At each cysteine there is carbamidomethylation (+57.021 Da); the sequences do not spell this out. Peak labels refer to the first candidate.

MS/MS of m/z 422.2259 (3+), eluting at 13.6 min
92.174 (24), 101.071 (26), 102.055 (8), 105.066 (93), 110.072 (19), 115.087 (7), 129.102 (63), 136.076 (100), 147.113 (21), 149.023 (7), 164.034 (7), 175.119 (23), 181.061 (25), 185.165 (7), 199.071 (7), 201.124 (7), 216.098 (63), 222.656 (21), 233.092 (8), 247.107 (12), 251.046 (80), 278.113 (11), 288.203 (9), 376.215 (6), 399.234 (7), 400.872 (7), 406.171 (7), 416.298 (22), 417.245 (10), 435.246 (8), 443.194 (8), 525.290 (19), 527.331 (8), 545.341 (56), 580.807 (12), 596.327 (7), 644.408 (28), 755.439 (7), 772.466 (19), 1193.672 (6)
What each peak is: imm. Q = 101.07 | imm. E = 102.06 | y1-H2O = 129.10 | imm. Y = 136.08 | y1 = 147.11 | b2-NH3 = 199.07 | b2 = 216.10 | int. YN = 278.11 | int. EIR = 399.23 | int. QYN = 406.17 | y3 = 416.30 | y7-NH3^2 = 435.25 | y8^2 = 525.29 | y4-H2O = 527.33 | y4 = 545.34 | y9-NH3^2 = 580.81 | y5 = 644.41 | y6-NH3 = 755.44 | y6 = 772.47
Assignment: SQYNQVEIRK (prob. 99%)
Modified residues: none | Mass error: -1.0 ppm | Intensity explained: 56% | Protein: Chemotaxis protein CheW (cheW, B6EJB3) | Taxon: Aliivibrio salmonicida | Observed mass: 1263.656 Da

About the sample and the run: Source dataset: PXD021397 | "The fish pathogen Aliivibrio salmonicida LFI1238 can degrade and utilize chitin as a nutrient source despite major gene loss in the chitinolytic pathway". Sample organism: Aliivibrio salmonicida LFI1238. The protein sample was treated with trypsin for digestion. The mass spectrometer used was Q Exactive, with HCD as the fragmentation method.